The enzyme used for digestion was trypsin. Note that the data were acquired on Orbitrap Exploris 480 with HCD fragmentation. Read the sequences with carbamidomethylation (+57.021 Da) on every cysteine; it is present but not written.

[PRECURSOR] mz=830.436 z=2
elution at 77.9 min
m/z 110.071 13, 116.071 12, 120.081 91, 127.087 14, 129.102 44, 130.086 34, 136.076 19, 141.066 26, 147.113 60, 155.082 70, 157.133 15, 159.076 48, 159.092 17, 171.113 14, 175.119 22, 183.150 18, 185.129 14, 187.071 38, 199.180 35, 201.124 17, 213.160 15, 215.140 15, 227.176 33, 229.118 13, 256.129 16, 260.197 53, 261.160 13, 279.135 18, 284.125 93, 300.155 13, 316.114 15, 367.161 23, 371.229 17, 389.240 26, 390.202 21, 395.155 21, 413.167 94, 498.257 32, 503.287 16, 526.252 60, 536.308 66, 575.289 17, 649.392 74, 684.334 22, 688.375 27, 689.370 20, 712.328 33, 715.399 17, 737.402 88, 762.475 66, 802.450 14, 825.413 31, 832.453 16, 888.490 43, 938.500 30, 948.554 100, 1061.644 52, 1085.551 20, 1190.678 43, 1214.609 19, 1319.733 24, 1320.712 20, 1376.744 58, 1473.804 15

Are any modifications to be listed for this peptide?
Modifications to report: none.

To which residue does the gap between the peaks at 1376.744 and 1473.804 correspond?
The peaks are 97.060 apart, matching proline (P) with residue mass 97.053.

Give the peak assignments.
m/z 147.11: y1
m/z 260.20: y2
m/z 389.24: y3
m/z 536.31: y4
m/z 649.39: y5
m/z 762.48: y6
m/z 948.55: y7
m/z 1061.64: y8
m/z 1190.68: y9
m/z 1319.73: y10
m/z 1376.74: y11
m/z 1473.80: y12
m/z 737.40: y12++
m/z 187.07: b2
m/z 284.13: b3
m/z 129.10: y1-H2O
m/z 130.09: y1-NH3
m/z 371.23: y3-H2O
m/z 159.08: a2
m/z 256.13: a3
m/z 127.09: internal-PG-CO
m/z 155.08: internal-PG
m/z 199.18: internal-LL-CO
m/z 227.18: internal-LL
m/z 261.16: internal-LF
m/z 316.11: internal-GEE
m/z 390.20: internal-LFE
m/z 413.17: internal-EPGE
m/z 503.29: internal-LLFE
m/z 526.25: internal-PGEEL
m/z 712.33: internal-PGEELW
m/z 120.08: imm F
m/z 159.09: imm W

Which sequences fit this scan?
GEPGEELWLLFELK, very high

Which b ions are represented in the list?
b2 and b3.

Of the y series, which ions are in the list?
y1, y2, y3, y4, y5, y6, y7, y8, y9, y10, y11 and y12.

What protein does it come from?
GTPase Obg (obgE, A0A857DEL4), residues 143 to 156.

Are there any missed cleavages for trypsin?
None were missed.